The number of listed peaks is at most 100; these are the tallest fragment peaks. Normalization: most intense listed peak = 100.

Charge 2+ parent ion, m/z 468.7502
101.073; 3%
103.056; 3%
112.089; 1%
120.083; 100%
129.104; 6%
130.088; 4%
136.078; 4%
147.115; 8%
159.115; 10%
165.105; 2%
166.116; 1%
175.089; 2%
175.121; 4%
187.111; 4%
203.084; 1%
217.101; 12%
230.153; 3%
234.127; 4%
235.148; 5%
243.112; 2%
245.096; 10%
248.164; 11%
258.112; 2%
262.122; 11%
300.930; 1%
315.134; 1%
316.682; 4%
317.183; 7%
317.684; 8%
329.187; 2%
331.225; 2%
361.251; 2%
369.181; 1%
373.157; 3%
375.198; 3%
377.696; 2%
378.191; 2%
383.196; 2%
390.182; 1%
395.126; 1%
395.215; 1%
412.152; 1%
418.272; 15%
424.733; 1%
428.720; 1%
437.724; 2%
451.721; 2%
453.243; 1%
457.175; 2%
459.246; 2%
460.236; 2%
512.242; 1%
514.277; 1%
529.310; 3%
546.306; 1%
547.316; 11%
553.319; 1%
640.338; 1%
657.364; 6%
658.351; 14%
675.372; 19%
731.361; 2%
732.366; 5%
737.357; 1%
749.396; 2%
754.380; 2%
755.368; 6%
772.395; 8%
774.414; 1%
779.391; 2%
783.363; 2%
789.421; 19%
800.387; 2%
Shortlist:
1. FNQEGLTK 99%
Mods: none
Formula: C41H65N11O14
Monoisotopic mass: 935.4712 Da
Precursor error: +15.6 ppm
Backbone bonds with an ion: 7 of 7
From protein: DUF1129 domain-containing protein (BTBSAS_60091, A0A1D2JYV6)
Position in protein: 7-14
Protein's organism: Brochothrix thermosphacta
Assignments: 120.083 (imm. F) | 675.372 (y6) | 789.421 (y7) | 418.272 (y4) | 658.351 (y6-NH3) | 248.164 (y2) | 547.316 (y5) | 262.122 (b2) | 245.096 (b2-NH3) | 147.115 (y1) | 772.395 (y7-NH3) | 129.104 (y1-H2O) | 657.364 (y6-H2O) | 130.088 (y1-NH3) | 234.127 (a2) | 529.310 (y5-H2O) | 101.073 (imm. Q) | 230.153 (y2-H2O) | 373.157 (b3-NH3) | 243.112 (internal-NQ) | 329.187 (y6-H2O++) | 361.251 (y3) | 460.236 (parent-NH3++) | 258.112 (internal-QE) | 390.182 (b3) | 395.215 (y7++) | 315.134 (internal-QEG)

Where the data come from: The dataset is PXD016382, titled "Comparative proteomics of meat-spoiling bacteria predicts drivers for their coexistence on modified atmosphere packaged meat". Recorded for this sample: material: bacterial cells; medium: meat simulation medium; time: exponential growth phase. Enzymatic digestion was performed using trypsin. Fragmentation was carried out by HCD, with Q Exactive HF-X as the instrument.